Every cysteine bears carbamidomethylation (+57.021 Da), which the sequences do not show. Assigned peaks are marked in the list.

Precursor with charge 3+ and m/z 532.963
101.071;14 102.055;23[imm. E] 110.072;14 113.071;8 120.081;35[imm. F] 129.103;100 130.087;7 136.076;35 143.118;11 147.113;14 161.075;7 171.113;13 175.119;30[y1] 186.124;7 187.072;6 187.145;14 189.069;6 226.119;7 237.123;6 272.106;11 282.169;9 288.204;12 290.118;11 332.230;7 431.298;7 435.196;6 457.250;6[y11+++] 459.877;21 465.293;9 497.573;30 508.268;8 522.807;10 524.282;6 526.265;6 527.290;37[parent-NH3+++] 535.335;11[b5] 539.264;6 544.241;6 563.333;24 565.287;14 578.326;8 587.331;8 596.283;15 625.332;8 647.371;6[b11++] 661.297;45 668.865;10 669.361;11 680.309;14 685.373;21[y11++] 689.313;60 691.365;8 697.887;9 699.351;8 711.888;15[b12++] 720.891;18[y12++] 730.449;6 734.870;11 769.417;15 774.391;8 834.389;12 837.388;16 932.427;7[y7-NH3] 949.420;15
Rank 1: RAPPLLNRNFNER - 0.90
Modified residues: none
Elemental formula: C69H113N25O19
Monoisotopic mass: 1595.8645 Da
Matched intensity: 22%
Bonds covered: 5 of 12
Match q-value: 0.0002
Residues the ladder does not order: P3-L5, L6-N11

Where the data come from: Digestion enzyme: trypsin. Fragment spectra were generated by HCD and measured on Orbitrap Exploris 480.